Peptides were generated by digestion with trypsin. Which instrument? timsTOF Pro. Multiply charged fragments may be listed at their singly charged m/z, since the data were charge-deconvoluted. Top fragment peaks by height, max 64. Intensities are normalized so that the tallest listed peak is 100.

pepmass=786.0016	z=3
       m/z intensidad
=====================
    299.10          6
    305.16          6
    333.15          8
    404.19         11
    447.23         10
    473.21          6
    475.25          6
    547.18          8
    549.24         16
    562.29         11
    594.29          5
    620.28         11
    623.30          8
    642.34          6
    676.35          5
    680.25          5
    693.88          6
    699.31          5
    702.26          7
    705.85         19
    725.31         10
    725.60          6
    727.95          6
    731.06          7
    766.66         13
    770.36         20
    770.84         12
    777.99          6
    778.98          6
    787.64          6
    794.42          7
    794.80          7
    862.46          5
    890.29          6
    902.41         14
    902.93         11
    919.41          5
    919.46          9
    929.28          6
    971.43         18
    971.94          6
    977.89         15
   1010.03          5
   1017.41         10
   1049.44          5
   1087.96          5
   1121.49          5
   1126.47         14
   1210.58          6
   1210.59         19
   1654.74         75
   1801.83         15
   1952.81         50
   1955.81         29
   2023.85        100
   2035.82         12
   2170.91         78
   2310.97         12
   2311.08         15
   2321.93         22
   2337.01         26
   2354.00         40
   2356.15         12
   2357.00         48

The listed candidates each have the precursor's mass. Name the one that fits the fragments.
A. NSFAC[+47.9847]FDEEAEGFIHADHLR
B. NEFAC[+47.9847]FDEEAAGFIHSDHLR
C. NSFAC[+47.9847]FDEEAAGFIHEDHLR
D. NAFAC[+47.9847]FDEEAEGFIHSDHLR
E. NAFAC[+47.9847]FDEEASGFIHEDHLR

Option E, NAFAC[+47.9847]FDEEASGFIHEDHLR. Totals of matched b and y ions: 1 for A, 1 for B, 3 for C, 12 for D and 14 for E.

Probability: 0.90
Peak assignments: 2023.85 y17+ | 2170.91 y18+ | 1654.74 y14+ | 1952.81 y16+ | 770.36 y13++ | 1210.59 y10+ | 705.85 y12++ | 1801.83 y15+ | 562.29 y9++ | 404.19 b4+ | 919.46 y7+ | 333.15 b3+ | 702.26 b6+ | 305.16 a3+ | 929.28 b8-NH3+ | 1121.49 y19++